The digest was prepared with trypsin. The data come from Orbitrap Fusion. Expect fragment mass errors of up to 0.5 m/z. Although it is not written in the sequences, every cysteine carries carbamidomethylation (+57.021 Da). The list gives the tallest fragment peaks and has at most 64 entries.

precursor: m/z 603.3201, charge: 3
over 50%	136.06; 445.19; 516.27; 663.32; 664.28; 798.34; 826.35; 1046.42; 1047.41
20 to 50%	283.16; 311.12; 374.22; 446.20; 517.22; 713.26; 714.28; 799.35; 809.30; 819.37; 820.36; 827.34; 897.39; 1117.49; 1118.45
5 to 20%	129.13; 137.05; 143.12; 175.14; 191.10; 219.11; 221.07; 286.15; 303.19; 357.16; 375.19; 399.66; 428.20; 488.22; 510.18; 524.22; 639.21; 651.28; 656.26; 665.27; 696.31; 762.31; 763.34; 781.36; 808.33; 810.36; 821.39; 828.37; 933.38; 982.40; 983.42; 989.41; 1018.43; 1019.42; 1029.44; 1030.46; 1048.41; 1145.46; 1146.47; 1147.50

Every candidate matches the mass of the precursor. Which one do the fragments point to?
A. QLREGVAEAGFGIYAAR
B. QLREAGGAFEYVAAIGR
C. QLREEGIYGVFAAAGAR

Candidate C.

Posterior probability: 99%
Peak labels:
imm. Y 136.06
y1 175.14
y3-17 286.15
y3 303.19
y4-17 or b6(2+) 357.16
y4 374.22
y4 isotope 375.19
y5-17 428.20
y5 445.19
y5 isotope 446.20
b4-17 510.18
y6 516.27
y6 isotope 517.22
b9(2+) 524.22
b5-17 639.21
b5 656.26
y7 663.32
y7 isotope 664.28
b6-17 696.31
b6 713.26
y8 762.31
a7 798.34
b7-17 or b16-17(2+) 809.30
y9 819.37
y9 isotope 820.36
b7 826.35
y10 982.40
b8 989.41
b9-17 1029.44
b9-17 isotope 1030.46
b9 1046.42
b10 1145.46